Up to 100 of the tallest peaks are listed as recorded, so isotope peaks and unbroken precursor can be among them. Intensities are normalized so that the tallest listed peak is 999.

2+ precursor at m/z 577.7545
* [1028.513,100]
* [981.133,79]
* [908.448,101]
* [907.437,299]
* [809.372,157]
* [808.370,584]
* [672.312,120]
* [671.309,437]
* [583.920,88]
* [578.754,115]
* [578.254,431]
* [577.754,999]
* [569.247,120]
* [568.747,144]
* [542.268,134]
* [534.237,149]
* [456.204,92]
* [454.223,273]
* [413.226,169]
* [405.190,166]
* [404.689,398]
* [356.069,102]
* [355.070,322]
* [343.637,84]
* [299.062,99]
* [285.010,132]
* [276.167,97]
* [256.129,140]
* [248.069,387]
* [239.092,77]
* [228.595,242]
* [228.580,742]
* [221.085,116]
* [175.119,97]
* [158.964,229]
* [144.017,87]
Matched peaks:
175.119  y1 +R
276.167  y2 +T
413.226  y3 +H
542.268  y4 +E
671.309  y5 +E
808.370  y6 +H
404.689  y6++
907.437  y7 +V
454.223  y7++
534.237  y8++ +C[+57.0215]
248.069  b2 +SC[+57.0215]
568.747  precursor-H2O++
577.754  precursor++
405.190  y6++ 13C
569.247  precursor-H2O++ 13C
578.254  precursor++ 13C
578.754  precursor++ 13C2
672.312  y5 13C
809.372  y6 13C
908.448  y7 13C
Best match: SC[+57.0215]VHEEHTR
ID confidence: 0.99
Mods: carbamidomethylation on C2; Monoisotopic mass: 1153.4935 Da; Precursor mass error: +0.9 ppm; Explained intensity: 66%; Bond coverage: 8 of 8; Source protein: A-kinase anchor protein 9 (AKAP9, Q99996); Order not shown by the fragments: none

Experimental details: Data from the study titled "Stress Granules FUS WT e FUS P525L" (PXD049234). The sample under study is from Homo sapiens. Cleaved with trypsin. These are HCD spectra acquired on Orbitrap Exploris 480.